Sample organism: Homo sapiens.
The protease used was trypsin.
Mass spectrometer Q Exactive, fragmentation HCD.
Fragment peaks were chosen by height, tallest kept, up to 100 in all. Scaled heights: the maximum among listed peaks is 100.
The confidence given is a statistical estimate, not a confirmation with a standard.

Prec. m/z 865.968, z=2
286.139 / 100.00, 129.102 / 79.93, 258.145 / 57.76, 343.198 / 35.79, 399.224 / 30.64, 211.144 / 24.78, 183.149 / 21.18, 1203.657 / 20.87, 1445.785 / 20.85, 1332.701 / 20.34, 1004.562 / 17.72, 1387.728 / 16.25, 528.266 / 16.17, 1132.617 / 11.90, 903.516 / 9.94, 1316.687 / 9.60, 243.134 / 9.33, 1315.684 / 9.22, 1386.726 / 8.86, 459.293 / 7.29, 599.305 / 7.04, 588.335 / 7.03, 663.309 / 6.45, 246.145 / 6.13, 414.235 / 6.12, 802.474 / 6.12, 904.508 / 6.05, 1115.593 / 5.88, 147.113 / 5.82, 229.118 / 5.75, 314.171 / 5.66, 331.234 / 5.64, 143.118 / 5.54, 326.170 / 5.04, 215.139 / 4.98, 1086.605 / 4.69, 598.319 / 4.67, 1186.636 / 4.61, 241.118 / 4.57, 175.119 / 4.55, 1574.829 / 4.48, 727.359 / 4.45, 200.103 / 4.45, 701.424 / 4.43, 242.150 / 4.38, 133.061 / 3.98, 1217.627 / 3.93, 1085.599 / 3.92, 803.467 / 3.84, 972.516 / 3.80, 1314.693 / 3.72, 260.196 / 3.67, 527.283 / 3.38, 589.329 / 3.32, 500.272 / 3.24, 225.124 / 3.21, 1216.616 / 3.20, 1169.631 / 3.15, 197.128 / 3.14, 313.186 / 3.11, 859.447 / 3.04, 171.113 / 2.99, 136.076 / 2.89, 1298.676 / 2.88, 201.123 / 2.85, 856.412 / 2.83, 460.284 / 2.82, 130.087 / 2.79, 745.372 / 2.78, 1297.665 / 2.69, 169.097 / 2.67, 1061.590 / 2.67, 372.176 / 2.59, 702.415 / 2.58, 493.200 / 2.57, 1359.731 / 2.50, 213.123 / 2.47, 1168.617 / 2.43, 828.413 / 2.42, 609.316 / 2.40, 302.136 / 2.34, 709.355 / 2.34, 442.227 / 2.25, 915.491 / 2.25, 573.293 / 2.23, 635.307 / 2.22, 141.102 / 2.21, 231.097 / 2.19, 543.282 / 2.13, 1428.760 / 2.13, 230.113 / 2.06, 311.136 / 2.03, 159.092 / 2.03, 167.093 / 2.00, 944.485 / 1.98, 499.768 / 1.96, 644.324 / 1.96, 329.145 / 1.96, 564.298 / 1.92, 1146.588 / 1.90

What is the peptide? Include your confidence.
#1 VEGLQ(deam)AQALYPWRAK 0.99

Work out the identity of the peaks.
129.102 -> y1-H2O+, 130.087 -> y1-NH3+, 136.076 -> immonium Y, 143.118 -> int. GL-CO, 147.113 -> y1+, 159.092 -> immonium W, 171.113 -> int. GL, 200.103 -> int. AQ, 201.123 -> a2+, 215.139 -> int. LQ(deam)-CO, 229.118 -> b2+, 243.134 -> int. LQ(deam), 258.145 -> a3+, 286.139 -> b3+, 313.186 -> int. QAL, 314.171 -> int. LQ(deam)A, 329.145 -> int. Q(deam)AQ, 399.224 -> b4+, 442.227 -> int. LQ(deam)AQ, 500.272 -> a5+, 528.266 -> b5+, 599.305 -> b6+, 709.355 -> b7-H2O+, 727.359 -> b7+, 1004.562 -> y8+, 1115.593 -> y9-NH3+, 1132.617 -> y9+, 1186.636 -> y10-NH3+, 1203.657 -> y10+, 1315.684 -> y11-NH3+, 1316.687 -> y11-NH3+ 13C, 1332.701 -> y11+, 1428.760 -> y12-NH3+, 1445.785 -> y12+

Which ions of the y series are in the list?
y1, y8, y9, y10, y11 and y12.

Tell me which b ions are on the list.
b2, b3, b4, b5, b6 and b7.

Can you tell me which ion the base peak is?
m/z 286.139 corresponds to b3+, i.e. the first 3 residues (VEG), charge 1+.